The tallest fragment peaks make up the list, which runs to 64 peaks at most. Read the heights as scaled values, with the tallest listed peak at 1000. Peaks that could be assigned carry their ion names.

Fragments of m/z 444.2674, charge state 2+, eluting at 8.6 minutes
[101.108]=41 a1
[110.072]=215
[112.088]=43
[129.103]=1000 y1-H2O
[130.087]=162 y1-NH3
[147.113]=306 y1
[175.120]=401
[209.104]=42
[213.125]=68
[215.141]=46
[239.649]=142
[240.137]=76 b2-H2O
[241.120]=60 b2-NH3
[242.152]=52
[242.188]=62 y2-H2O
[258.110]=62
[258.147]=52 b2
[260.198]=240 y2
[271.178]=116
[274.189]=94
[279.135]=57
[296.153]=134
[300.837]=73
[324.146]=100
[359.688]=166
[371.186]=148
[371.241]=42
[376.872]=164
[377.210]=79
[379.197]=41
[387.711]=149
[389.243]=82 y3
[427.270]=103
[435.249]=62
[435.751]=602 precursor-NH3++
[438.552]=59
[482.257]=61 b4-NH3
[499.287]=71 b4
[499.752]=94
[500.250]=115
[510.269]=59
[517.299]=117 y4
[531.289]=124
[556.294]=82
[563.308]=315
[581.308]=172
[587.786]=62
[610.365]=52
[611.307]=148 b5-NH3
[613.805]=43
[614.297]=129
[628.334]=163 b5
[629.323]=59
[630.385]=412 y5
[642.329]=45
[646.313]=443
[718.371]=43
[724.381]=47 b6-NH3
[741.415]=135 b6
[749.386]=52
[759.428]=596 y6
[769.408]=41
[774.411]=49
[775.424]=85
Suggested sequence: KEIQELK (confident)
Calculated monoisotopic mass: 886.5124 Da; Protein match: Ribosome maturation protein SDO1 (MMP0250, Q6M0M0); Location: 93-99; Taxon: Methanococcus maripaludis; Order not shown by the fragments: none

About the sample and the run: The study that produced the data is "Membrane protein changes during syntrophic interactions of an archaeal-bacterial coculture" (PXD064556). Species listed for the study: Nitratidesulfovibrio vulgaris str. Hildenborough and Methanococcus maripaludis S2. Sample conditions: material: whole cells; medium: CCMA medium, anaerobic, 37 °C; time: stationary phase. Cleaved with trypsin. The measurements used Orbitrap Exploris 480 as the mass spectrometer and HCD for fragmentation.